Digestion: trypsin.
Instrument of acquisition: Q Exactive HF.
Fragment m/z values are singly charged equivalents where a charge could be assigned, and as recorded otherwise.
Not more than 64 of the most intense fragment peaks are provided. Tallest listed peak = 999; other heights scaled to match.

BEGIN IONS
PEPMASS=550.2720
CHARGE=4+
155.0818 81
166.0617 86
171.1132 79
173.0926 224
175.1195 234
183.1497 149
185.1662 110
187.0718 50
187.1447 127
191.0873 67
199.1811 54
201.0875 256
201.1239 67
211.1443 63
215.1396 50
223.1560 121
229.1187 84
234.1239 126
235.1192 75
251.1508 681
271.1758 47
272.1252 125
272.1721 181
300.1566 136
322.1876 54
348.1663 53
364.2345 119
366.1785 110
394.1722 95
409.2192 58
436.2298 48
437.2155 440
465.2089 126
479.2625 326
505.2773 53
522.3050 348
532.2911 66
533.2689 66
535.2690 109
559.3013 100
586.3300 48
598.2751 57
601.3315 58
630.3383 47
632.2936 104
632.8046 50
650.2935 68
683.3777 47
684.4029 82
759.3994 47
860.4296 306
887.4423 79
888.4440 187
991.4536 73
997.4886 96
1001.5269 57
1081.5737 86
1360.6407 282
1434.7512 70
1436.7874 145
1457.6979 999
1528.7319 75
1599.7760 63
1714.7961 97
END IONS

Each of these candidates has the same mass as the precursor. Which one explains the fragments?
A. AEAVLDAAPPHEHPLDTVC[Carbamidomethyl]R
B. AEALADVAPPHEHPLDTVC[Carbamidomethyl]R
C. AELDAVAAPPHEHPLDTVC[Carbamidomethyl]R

Chosen: A (AEAVLDAAPPHEHPLDTVC[Carbamidomethyl]R).

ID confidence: 0.99
Fragment ions:
ion	m/z
a2	173.0926
y1	175.1195
b2	201.0875
b3	272.1252
EAV internal	300.1566
y4	535.2690
PPHEH internal	598.2751
y10++	632.2936
y5	650.2935
y7	860.4296
y8	997.4886
y11	1360.6407
y12	1457.6979
y13	1528.7319
y14	1599.7760
y15	1714.7961